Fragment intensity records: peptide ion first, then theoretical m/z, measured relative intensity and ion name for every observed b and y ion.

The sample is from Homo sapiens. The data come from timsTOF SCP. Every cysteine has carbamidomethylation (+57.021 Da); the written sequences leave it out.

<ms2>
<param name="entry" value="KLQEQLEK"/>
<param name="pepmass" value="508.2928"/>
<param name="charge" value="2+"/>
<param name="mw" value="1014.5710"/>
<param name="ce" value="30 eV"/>
<mz_values>276.155 370.245 389.239 499.287 517.298 627.346 646.341 740.430 774.399 869.473 887.483</mz_values>
<intensity_values>200 369 452 408 395 382 491 300 999 235 617</intensity_values>
<label>"y2+" "b3+" "y3+" "b4+" "y4+" "b5+" "y5+" "b6+" "y6+" "b7+" "y7+"</label>
</ms2>

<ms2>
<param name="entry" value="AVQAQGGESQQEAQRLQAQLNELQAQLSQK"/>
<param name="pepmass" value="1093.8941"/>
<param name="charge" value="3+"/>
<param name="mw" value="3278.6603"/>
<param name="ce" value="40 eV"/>
<mz_values>275.171 299.171 362.203 370.208 475.287 498.267 603.346 674.383 802.442 828.385 915.526 956.443 998.550 1004.993 1158.611 1162.620 1271.695 1391.708</mz_values>
<intensity_values>508 311 508 557 745 655 999 475 581 819 581 540 745 745 205 557 328 753</intensity_values>
<label>"y2+" "b3+" "y3+" "b4+" "y4+" "b5+" "y5+" "y6+" "y7+" "b9+" "y8+" "b10+" "y17++" "b19++" "y10+" "y20++" "y11+" "y25++"</label>
</ms2>

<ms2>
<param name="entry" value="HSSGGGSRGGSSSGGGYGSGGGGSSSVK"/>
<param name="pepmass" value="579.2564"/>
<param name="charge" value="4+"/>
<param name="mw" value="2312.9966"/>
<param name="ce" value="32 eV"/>
<mz_values>311.164 312.130 333.213 368.185 369.152 411.701 440.212 464.205 483.195 507.277 507.721 551.237 564.299 579.748 608.258 621.320 636.769 678.342 718.301 735.363 746.812 790.328 822.395 847.349 879.417 947.887</mz_values>
<intensity_values>176 169 151 259 132 214 195 167 106 150 172 214 131 60 159 315 999 129 200 362 191 191 128 199 120 14</intensity_values>
<label>"y7++" "b3+" "y3+" "y9++" "b4+" "y10++" "y11++" "b11++" "b6+" "y5+" "b12++" "b13++" "y6+" "b14++" "b15++" "y7+" "b16++" "y8+" "b17++" "y9+" "b18++" "b19++" "y10+" "b21++" "y11+" "b24++"</label>
</ms2>

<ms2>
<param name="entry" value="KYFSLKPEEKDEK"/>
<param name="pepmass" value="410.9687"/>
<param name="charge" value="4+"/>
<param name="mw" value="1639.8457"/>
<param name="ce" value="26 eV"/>
<mz_values>276.155 391.182 439.234 501.759 519.277 526.266 639.350 648.320 874.415 1494.747</mz_values>
<intensity_values>925 652 669 875 925 322 396 636 999 74</intensity_values>
<label>"y2+" "y3+" "b3+" "y8++" "y4+" "b4+" "b5+" "y5+" "y7+" "b12+"</label>
</ms2>

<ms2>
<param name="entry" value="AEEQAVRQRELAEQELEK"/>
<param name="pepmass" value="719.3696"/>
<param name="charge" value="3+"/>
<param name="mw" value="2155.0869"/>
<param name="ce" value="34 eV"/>
<mz_values>389.239 392.701 534.781 646.341 819.913 846.420 884.435 940.977 1005.498</mz_values>
<intensity_values>866 999 769 504 752 398 292 796 911</intensity_values>
<label>"y3+" "b7++" "b9++" "y5+" "b14++" "y7+" "b15++" "b16++" "b17++"</label>
</ms2>

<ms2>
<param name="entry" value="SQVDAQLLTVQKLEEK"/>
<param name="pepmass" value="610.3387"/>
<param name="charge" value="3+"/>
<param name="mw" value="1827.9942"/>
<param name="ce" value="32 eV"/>
<mz_values>276.155 315.166 405.198 430.193 518.282 600.864 629.289 646.377 700.411 774.436 807.459 871.488 974.552 1087.636 1399.816</mz_values>
<intensity_values>634 410 258 488 415 449 281 359 606 455 999 494 208 399 342</intensity_values>
<label>"y2+" "b3+" "y3+" "b4+" "y4+" "y10++" "b6+" "y5+" "y12++" "y6+" "y14++" "y15++" "y8+" "y9+" "y12+"</label>
</ms2>

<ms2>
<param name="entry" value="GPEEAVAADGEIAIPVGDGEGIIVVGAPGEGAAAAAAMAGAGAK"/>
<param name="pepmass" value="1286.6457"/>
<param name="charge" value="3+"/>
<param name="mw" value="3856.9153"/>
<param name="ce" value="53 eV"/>
<mz_values>346.208 474.267 605.308 686.338 721.856 725.346 747.382 818.419 840.373 849.436 889.456 960.493 1139.521 1268.147 1274.616 1323.643</mz_values>
<intensity_values>426 558 999 529 610 470 213 661 382 727 360 316 345 66 367 184</intensity_values>
<label>"y4+" "y6+" "y7+" "y17++" "y18++" "b8+" "y9+" "y10+" "b9+" "y21++" "y11+" "y12+" "b12+" "y30++" "y16+" "b14+"</label>
</ms2>

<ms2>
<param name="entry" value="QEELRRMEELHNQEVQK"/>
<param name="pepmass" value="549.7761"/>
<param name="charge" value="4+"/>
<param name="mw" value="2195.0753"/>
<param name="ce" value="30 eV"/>
<mz_values>275.171 374.240 498.267 503.282 601.285 627.310 631.341 657.827 726.357 745.384 783.378 847.407 882.443 911.929 961.463 1034.516</mz_values>
<intensity_values>547 434 138 478 704 923 327 999 584 415 628 415 792 352 364 126</intensity_values>
<label>"y2+" "y3+" "y8++" "y4+" "b9++" "y10++" "y5+" "b10++" "b11++" "y6+" "b12++" "b13++" "y7+" "b14++" "b15++" "y16++"</label>
</ms2>

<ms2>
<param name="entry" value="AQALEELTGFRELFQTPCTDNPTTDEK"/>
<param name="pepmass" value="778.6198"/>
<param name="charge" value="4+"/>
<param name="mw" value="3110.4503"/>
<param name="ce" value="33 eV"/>
<mz_values>271.140 276.155 297.142 492.230 513.267 608.820 639.269 642.309 673.341 690.330 729.883 755.393 804.373 867.446 917.970 1020.448</mz_values>
<intensity_values>373 267 228 231 245 160 999 320 366 281 377 160 192 299 384 181</intensity_values>
<label>"b3+" "y2+" "y5++" "y4+" "b5+" "b11++" "y11++" "b6+" "b12++" "y6+" "b13++" "b7+" "y7+" "b15++" "b16++" "y9+"</label>
</ms2>

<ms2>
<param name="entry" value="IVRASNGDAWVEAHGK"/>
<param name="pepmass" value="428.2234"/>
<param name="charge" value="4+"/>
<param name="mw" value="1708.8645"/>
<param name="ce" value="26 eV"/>
<mz_values>213.160 341.193 369.261 407.214 412.230 413.714 440.298 506.746 527.330 535.773 541.273 585.307 592.278 640.341 641.373 698.394 813.421 826.421 884.458</mz_values>
<intensity_values>327 758 522 999 868 568 411 633 614 699 718 790 620 875 124 548 699 274 313</intensity_values>
<label>"b2+" "y3+" "b3+" "b8++" "y4+" "y7++" "b4+" "y9++" "b5+" "b10++" "y5+" "b11++" "y11++" "y6+" "b6+" "b7+" "b8+" "y7+" "b9+"</label>
</ms2>

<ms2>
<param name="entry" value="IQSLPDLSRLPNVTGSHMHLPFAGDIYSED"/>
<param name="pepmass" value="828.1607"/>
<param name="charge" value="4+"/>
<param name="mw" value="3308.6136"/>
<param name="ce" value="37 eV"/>
<mz_values>329.182 350.119 442.266 513.183 610.854 869.352 1328.645</mz_values>
<intensity_values>452 685 321 999 875 576 372</intensity_values>
<label>"b3+" "y3+" "b4+" "y4+" "b11++" "y8+" "y24++"</label>
</ms2>

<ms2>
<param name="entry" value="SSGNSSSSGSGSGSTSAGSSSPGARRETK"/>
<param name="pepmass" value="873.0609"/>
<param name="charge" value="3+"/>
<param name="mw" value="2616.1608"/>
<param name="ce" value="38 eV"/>
<mz_values>346.136 520.200 607.232 962.459 982.371</mz_values>
<intensity_values>634 999 849 988 505</intensity_values>
<label>"b4+" "b6+" "b7+" "y21++" "b12+"</label>
</ms2>

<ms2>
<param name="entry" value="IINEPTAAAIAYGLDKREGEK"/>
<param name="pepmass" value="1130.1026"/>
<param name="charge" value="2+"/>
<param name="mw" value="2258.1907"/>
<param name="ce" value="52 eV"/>
<mz_values>462.219 470.261 618.321 739.398 746.416 1228.657</mz_values>
<intensity_values>835 532 500 557 770 999</intensity_values>
<label>"y4+" "b4+" "y5+" "b7+" "y6+" "b12+"</label>
</ms2>